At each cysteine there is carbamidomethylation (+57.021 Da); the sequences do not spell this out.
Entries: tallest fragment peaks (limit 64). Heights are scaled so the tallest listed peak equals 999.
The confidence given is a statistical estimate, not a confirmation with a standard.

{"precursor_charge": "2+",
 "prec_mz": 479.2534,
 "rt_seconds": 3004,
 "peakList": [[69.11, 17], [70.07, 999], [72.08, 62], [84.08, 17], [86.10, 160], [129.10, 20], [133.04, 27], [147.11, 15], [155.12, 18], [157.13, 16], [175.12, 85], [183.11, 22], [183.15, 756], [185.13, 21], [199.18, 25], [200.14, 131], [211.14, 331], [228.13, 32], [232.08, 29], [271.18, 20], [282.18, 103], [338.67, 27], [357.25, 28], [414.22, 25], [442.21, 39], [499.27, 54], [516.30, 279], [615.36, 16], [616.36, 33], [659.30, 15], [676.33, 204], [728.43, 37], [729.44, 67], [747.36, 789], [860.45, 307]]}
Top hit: PIACPMLR (99%)
PTMs: only the fixed ones | Intensity explained: 89% | Backbone bonds with an ion: 5 of 7 | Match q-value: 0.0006 | Protein: Methyltransferase domain-containing protein (EHO51_11045, A0A3G8M7Z7) | Position in protein: 432-439 | Neutral mass: 956.492 Da | Residues the ladder does not order: P5-L7
Explained peaks: {"y1": 175.12, "y4": 516.30, "y5": 676.33, "y5 2+": 338.67, "y6": 747.36, "y7": 860.45, "b2": 211.14, "b3": 282.18, "b4": 442.21, "y2-NH3": 271.18, "y4-NH3": 499.27, "y5-NH3": 659.30, "a2": 183.15, "a4": 414.22, "internal IA-CO": 157.13, "internal IA": 185.13, "internal AC": 232.08, "imm(P)": 70.07, "imm(L/I)": 86.10, "imm(C(cam))": 133.04}

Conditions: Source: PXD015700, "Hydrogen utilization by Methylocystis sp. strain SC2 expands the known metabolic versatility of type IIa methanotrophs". The sample analysed here came from Methylocystis hydrogenophila. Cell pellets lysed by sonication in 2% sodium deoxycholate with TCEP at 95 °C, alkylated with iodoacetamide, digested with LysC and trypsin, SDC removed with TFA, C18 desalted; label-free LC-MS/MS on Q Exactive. Sample details: strain: SC2; material: cells. Enzymatic digestion was performed using trypsin. Instrument = Q Exactive.